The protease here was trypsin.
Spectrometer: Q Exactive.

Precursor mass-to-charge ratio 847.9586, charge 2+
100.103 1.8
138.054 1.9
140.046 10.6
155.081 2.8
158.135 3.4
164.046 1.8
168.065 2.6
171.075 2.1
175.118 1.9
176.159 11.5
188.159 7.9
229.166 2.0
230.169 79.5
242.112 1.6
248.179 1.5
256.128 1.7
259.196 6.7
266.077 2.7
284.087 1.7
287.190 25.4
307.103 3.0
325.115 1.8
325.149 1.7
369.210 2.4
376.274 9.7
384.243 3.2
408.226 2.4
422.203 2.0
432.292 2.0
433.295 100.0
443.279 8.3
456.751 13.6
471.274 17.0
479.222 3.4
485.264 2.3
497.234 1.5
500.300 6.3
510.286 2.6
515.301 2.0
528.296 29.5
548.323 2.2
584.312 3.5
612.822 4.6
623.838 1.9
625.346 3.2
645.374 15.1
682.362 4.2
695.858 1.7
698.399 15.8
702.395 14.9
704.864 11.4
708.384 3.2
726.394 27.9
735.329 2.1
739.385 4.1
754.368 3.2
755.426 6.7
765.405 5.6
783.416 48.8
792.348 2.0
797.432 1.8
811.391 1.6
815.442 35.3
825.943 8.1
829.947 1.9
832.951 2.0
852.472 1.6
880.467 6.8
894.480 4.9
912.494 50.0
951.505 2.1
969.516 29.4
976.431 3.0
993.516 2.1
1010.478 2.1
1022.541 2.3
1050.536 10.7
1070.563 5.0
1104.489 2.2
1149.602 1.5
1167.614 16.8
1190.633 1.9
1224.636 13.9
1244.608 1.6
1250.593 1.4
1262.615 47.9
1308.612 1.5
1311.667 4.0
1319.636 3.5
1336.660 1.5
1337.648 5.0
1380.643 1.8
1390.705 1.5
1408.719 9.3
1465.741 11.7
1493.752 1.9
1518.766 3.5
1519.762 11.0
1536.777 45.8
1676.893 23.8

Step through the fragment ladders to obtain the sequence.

The precursor m/z of 847.9586 at charge 2+ translates to a neutral mass of 1693.903 Da.

Stepping through the y ions from the C-terminus, beginning from water plus a proton (19.018):
y1 376.274: +357.256 = K(+229.16)
y2 433.295: +57.021 = G
y3 548.323: +115.028 = D
y4 645.374: +97.051 = P
y5 702.395: +57.021 = G
y6 815.442: +113.047 = P(+15.99)
y7 912.494: +97.052 = P
y8 969.516: +57.022 = G
y9 1070.563: +101.047 = T
y10 1167.614: +97.051 = P
y11 1224.636: +57.022 = G
y12 1311.667: +87.031 = S
y13 1408.719: +97.052 = P
Going from the last y ion to the whole peptide (MH+): 286.19 = G with the terminal +229.16

Reading from the N-terminal end, the b series starts at a proton (1.007):
b1 287.190: +286.183 = G with the terminal +229.16
b2 384.243: +97.053 = P
b3 471.274: +87.031 = S
b4 528.296: +57.022 = G
b5 625.346: +97.050 = P
b6 726.394: +101.048 = T
b7 783.416: +57.022 = G
b8 880.467: +97.051 = P
b9 993.516: +113.049 = P(+15.99)
b10 1050.536: +57.020 = G
b12 1262.615: +212.079 = a gap that may be D + P (this step gives no order)
b13 1319.636: +57.021 = G
MH+ minus water minus the last b ion: 357.26 = K(+229.16)

Match: [TMT6plex]-GPSGPTGPP[Oxidation]GPDGK[TMT6plex], calculated mass 1693.904 Da.

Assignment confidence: 90%
Identified fragments:
376.274: y1
433.295: y2
548.323: y3
645.374: y4
702.395: y5
815.442: y6
912.494: y7
456.751: y7++
969.516: y8
485.264: y8++
1070.563: y9
1167.614: y10
584.312: y10++
1224.636: y11
612.822: y11++
1311.667: y12
1408.719: y13
704.864: y13++
287.190: b1
384.243: b2
471.274: b3
528.296: b4
625.346: b5
726.394: b6
783.416: b7
880.467: b8
993.516: b9
1050.536: b10
1262.615: b12
1319.636: b13
797.432: y6-H2O
894.480: y7-H2O
951.505: y8-H2O
1149.602: y10-H2O
1390.705: y13-H2O
695.858: y13-H2O++
510.286: b4-H2O
708.384: b6-H2O
765.405: b7-H2O
1244.608: b12-H2O
259.196: a1
443.279: a3
500.300: a4
698.399: a6
755.426: a7
852.472: a8
1022.541: a10
155.081: internal-GP
171.075: internal-P[Oxidation]G
242.112: internal-PSG
256.128: internal-GPT
325.149: internal-GPP[Oxidation]G
497.234: internal-PSGPTG
230.169: tag ion